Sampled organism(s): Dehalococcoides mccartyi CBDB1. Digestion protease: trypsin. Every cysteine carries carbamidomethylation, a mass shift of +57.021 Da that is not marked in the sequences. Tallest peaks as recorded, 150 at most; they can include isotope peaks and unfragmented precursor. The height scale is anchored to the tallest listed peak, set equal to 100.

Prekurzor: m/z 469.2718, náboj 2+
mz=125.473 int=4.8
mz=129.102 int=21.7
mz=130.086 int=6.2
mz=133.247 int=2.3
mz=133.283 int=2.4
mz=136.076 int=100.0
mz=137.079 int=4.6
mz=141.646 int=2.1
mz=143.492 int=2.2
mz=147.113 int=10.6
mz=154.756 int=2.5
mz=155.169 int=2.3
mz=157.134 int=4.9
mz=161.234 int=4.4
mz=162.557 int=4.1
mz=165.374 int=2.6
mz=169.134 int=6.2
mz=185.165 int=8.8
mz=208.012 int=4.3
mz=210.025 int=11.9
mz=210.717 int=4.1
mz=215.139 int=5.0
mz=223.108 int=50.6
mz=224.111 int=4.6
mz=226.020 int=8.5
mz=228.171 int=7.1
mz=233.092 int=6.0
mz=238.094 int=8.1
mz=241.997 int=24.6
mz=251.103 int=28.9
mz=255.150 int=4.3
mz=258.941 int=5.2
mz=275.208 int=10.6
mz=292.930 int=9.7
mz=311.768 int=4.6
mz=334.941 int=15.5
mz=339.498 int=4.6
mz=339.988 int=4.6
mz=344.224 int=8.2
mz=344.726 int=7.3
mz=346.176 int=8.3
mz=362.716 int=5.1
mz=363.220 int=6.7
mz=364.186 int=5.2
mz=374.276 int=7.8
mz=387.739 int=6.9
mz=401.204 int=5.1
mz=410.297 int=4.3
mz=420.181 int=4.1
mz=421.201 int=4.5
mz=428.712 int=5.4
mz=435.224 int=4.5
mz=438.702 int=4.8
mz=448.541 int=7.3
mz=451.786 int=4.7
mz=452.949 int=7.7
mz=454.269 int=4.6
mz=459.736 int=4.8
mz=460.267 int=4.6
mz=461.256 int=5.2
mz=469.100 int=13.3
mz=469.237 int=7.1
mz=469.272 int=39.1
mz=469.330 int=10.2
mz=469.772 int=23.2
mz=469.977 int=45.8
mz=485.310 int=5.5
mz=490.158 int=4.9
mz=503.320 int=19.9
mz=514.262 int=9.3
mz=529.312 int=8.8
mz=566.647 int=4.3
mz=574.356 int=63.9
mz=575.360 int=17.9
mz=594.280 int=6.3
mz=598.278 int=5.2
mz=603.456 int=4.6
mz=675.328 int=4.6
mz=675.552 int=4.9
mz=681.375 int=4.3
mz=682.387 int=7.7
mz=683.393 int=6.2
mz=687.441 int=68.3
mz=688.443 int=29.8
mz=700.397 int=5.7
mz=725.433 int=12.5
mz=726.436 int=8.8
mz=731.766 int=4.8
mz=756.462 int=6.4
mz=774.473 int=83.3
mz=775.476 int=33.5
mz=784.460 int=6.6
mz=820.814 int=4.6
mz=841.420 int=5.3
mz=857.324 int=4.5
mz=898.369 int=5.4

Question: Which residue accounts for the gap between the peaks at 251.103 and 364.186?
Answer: The gap is 113.083, which matches leucine or isoleucine (L/I), residue mass 113.084.

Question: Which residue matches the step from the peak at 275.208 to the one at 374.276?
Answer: The gap is 99.068, which matches valine (V), residue mass 99.068.

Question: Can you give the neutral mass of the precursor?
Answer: In daltons, 936.529, from (m/z − 1.00728) × 2.

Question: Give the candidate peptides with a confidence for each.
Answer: YSIAEVKK, 99%

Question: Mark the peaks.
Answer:
y1: 147.113
y2: 275.208
y3: 374.276
y4: 503.320
y5: 574.356
y6: 687.441
y6(2+): 344.224
y7: 774.473
y7(2+): 387.739
b2: 251.103
b3: 364.186
b4: 435.224
y1-H2O: 129.102
y1-NH3: 130.086
y4-H2O: 485.310
y7-H2O: 756.462
b2-H2O: 233.092
b3-H2O: 346.176
a2: 223.108
precursor-H2O(2+): 460.267
precursor(2+): 469.272
internal-VK: 228.171
internal-SIAE: 401.204
immonium Y: 136.076
immonium Y isotope: 137.079
a2 isotope: 224.111
y6(2+) isotope: 344.726
precursor(2+) isotope: 469.772
y5 isotope: 575.360
y6 isotope: 688.443
y7 isotope: 775.476

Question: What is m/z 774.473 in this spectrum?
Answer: The ion y7 gives the peak at m/z 774.473; it corresponds to the last 7 residues (SIAEVKK), charge 1+.